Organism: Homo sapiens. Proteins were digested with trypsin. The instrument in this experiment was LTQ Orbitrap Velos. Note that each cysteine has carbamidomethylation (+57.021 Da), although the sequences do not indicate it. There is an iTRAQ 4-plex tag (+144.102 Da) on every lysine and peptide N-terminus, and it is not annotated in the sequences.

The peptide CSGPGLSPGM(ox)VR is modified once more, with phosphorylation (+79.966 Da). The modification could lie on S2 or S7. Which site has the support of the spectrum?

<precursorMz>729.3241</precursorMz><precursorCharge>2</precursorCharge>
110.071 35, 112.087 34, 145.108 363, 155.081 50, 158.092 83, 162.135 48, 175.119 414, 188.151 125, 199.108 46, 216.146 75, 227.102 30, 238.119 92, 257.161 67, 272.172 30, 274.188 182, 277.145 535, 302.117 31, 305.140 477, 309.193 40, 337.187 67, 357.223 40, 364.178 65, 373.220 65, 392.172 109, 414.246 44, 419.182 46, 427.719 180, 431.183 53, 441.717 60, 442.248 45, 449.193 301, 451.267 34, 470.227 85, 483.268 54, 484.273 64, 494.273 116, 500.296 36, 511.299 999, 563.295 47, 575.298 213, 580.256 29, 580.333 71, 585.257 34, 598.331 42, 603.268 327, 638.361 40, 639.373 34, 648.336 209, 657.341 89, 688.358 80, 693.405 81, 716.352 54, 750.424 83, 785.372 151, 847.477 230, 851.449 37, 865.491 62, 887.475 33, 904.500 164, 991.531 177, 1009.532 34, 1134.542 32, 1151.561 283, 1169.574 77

The site turns out to be S7: CSGPGLS(ph)PGM(ox)VR. The site that agrees with b2 at 392.172, b3 at 449.193 and b5 at 603.268 is S7 and not S2.

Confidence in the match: very strong
Peak labels: Imm-R-NH3 (112.087), cleaved tag (145.108), y1-NH3 (158.092), y1 (175.119), y2-NH3 (257.161), y2 (274.188), a1 (277.145), PGM(ox) internal (302.117), b1 (305.140), y3-CH4SO (357.223), a2 (364.178), b2 (392.172), y4-CH4SO (414.246), b3-H2O (431.183), b3 (449.193), y5-CH4SO (511.299), y5 (575.298), b5-H2O (585.257), b5 (603.268), a6 (688.358), b6 (716.352), b7-H3PO4 (785.372)